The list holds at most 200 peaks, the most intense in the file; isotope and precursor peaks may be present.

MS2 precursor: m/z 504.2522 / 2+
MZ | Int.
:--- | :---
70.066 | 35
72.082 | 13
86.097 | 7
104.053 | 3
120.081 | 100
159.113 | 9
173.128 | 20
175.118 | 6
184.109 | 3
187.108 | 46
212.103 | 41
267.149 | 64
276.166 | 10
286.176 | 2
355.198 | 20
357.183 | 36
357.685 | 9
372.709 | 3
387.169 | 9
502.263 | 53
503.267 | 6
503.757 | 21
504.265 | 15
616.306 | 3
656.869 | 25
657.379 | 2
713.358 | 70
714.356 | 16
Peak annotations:
175.12,y1
276.17,y2
502.26,y4
616.31,y5
713.36,y6
357.18,y6^2+
267.15,a2
184.11,PN-28 internal
212.10,PN internal
70.07,immonium P
120.08,immonium F
357.69,y6^2+ M+1
503.27,y4 M+1
714.36,y6 M+1
Assignment: FFPNPETR [very strong]
Mods: none | Calculated mass: 1006.4872 Da | Explained intensity: 70% | Bond coverage: 5 of 7 | Source protein: Phosphoribosylformylglycinamidine synthase (purL, Q88P16) | Residues: 269-276 | Order taken from the database: P5-E6

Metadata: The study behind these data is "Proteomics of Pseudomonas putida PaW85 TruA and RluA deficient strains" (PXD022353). The biological material was derived from Pseudomonas putida KT2440. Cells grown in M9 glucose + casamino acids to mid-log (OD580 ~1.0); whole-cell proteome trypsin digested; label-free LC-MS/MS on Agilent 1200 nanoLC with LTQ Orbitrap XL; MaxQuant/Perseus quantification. Conditions of this sample: strain: PaW85 (KT2440 isogenic); material: whole cells; genotype: rluA deletion; medium: M9 glucose + casamino acids; time: mid-log phase. For digestion, trypsin was used. The instrument was LTQ Orbitrap XL.